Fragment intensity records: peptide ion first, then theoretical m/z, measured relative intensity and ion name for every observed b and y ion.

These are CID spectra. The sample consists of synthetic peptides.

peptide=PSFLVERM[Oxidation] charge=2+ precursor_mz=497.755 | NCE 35
[166.053,5] = y1, [185.092,21] = b2,
[322.154,15] = y2, [332.160,32] = b3,
[405.713,5] = y6^2, [415.232,16] = b7^2,
[445.245,37] = b4, [451.197,57] = y3,
[544.313,20] = b5, [550.265,100] = y4,
[663.349,59] = y5, [673.356,6] = b6,
[810.418,70] = y6, [829.457,17] = b7,
[897.450,28] = y7

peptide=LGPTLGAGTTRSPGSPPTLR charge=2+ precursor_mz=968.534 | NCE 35
[288.203,2] = y2, [369.213,6] = b4,
[389.251,3] = y3, [482.297,4] = b5,
[486.303,8] = y4, [513.291,4] = b11^2,
[534.301,4] = y10^2, [539.319,11] = b6,
[583.356,87] = y5, [584.825,9] = y11^2,
[610.356,6] = b7, [635.349,7] = y12^2,
[663.860,7] = y13^2, [667.377,5] = b8,
[670.388,8] = y6, [677.360,2] = b15^2,
[699.378,14] = y14^2, [727.410,25] = y7,
[768.425,6] = b9, [774.412,4] = b17^2,
[784.431,28] = y16^2, [824.462,100] = y8,
[834.955,14] = y17^2, [869.473,2] = b10,
[881.478,20] = b19^2, [883.481,27] = y18^2,
[911.495,89] = y9, [1025.574,44] = b11,
[1067.596,5] = y10, [1112.606,35] = b12,
[1168.643,6] = y11, [1209.659,8] = b13,
[1266.680,32] = b14, [1269.691,1] = y12,
[1326.712,18] = y13, [1353.712,84] = b15,
[1397.750,2] = y14, [1454.771,2] = y15,
[1567.855,9] = y16, [1648.865,4] = b18,
[1761.949,44] = b19

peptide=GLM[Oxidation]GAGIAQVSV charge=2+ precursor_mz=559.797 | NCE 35
[205.118,32] = y2, [304.187,16] = y3,
[318.148,16] = b3, [375.170,4] = b4,
[432.245,45] = y4, [446.207,55] = b5,
[503.228,100] = b6, [616.312,79] = b7,
[673.388,59] = y7, [687.349,50] = b8,
[744.425,4] = y8, [801.446,25] = y9,
[815.408,29] = b9, [914.476,67] = b10,
[948.482,1] = y10, [1001.508,12] = b11

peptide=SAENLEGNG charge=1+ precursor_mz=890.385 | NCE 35
[288.119,3] = b3, [376.146,4] = y4,
[402.162,7] = b4, [489.230,18] = y5,
[515.246,80] = b5, [603.273,26] = y6,
[644.289,96] = b6, [701.310,22] = b7,
[732.316,20] = y7, [815.353,100] = b8